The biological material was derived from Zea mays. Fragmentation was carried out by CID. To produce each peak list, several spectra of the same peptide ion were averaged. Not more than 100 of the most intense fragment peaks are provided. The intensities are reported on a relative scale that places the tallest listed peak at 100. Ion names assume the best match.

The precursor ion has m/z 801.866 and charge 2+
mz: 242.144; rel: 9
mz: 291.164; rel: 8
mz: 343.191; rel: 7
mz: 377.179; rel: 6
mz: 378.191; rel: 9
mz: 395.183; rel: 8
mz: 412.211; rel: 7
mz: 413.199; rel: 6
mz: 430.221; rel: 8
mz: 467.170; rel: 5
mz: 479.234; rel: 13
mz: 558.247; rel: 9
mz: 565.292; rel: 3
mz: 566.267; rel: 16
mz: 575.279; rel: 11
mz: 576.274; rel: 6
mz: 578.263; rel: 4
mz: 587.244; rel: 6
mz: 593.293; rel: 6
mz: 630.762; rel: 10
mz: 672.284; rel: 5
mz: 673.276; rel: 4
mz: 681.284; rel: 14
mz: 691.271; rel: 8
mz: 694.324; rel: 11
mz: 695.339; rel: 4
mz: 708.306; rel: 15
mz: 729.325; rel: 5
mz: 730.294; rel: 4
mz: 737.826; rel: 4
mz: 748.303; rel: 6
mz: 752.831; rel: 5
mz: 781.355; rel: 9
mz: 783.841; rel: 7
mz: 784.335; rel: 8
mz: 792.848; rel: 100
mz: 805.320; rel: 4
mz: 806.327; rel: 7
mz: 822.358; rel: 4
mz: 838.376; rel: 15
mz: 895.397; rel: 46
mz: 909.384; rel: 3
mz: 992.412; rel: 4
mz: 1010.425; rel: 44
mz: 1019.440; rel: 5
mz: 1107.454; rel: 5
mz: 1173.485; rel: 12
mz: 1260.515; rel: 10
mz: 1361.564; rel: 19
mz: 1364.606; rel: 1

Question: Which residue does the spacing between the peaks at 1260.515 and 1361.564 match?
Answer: That is a gap of 101.049, so it matches threonine (T) (residue mass 101.048).

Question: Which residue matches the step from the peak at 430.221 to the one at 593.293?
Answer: The observed gap, 163.072, agrees with the residue mass of tyrosine (Y), 163.063.

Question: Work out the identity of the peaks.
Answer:
y3+ +SGK	291.164
y4+ +S	378.191
y5+ +T	479.234
y6+ +S	566.267
y7+ +Q	694.324
y8+ +S	781.355
y9+ +G	838.376
y10+ +G	895.397
y11+ +D	1010.425
y12+ +Y	1173.485
y12++	587.244
y13+ +S	1260.515
y13++	630.762
y14+ +T	1361.564
y14++	681.284
y15++ +I	737.826
b2+ +QI	242.144
b3+ +T	343.191
b4+ +S	430.221
b5+ +Y	593.293
b6+ +D	708.306
b8+ +GG	822.358
b9+ +S	909.384
y11-H2O+	992.412
y14-H2O++	672.284
b4-H2O+	412.211
b4-NH3+	413.199
b5-H2O+	575.279
b6-NH3+	691.271
b7-NH3+	748.303
b8-NH3+	805.320
b10-H2O+	1019.440
b11-NH3+	1107.454
a5+	565.292
parent-H2O++	792.848
TSYD internal	467.170
b5-H2O+ isotope	576.274
y7+ isotope	695.339

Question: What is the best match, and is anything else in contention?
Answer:
  QITSYDGGSQSTSSGK	99%